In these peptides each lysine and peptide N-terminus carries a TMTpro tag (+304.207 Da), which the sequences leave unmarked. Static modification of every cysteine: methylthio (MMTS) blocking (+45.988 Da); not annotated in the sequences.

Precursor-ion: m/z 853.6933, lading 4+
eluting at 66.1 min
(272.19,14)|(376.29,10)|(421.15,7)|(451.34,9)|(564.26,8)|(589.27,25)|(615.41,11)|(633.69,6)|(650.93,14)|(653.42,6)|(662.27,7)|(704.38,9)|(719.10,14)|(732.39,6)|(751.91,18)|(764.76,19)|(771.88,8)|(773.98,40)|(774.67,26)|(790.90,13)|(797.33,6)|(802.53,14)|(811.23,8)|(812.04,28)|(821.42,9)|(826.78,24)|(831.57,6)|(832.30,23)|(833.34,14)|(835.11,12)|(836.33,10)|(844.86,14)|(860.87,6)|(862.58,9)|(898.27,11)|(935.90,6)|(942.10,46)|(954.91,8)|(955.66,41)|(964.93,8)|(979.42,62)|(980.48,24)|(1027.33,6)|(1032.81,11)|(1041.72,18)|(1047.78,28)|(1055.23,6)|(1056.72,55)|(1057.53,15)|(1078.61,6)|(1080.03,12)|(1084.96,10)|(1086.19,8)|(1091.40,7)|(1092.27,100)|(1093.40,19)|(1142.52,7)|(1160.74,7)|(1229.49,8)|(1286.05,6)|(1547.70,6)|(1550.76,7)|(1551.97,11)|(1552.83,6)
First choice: APVIRPGGTLGLSEAADSDAHLFQDSTEPR [confident, 99%]
Chemical formula: C141[13C]7H236N40[15N]2O50 | Theoretical neutral mass: 3410.7391 Da | From protein: 182 kDa tankyrase-1-binding protein (TNKS1BP1, Q9C0C2) | Position in protein: 1585-1614 | Species: Homo sapiens
Marked peaks: y2 +PR 272.19 | y5 +STE 589.27 | y6 +D 704.38 | y7 +Q 832.30 | y8 +F 979.42 | y10 +HL 1229.49 | y10²⁺ 615.41 | y11²⁺ +A 650.93 | y13²⁺ +SD 751.91 | y15²⁺ +AD 844.86 | y25²⁺ 1286.05 | b1 +A 376.29 | b5²⁺ 421.15 | b11²⁺ 662.27 | b12²⁺ +L 719.10 | b15²⁺ +SEA 862.58 | b16²⁺ +A 898.27 | b17²⁺ +D 955.66 | b19²⁺ +SD 1056.72 | b20²⁺ +A 1092.27 | b21²⁺ +H 1160.74 | b21³⁺ 773.98 | b22³⁺ +L 812.04 | b23³⁺ +F 860.87 | b25³⁺ +QD 942.10 | b29³⁺ 1080.03 | b19-H2O²⁺ or b28³⁺ 1047.78 | y7 M+1 833.34 | y8 M+1 980.48

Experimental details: Sample organism: Homo sapiens. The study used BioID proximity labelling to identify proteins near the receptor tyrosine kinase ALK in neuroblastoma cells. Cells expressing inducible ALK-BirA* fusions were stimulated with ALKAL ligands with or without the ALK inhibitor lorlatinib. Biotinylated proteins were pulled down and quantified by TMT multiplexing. Sample details: strain: neuroblastoma cell line expressing inducible ALK-BirA*; material: cells; extract: streptavidin pull-down of biotinylated proteins. The digesting enzyme was trypsin. How were the spectra acquired? On Orbitrap Fusion Lumos, using CID. Fragment masses are of low resolution, good to about 0.5 m/z.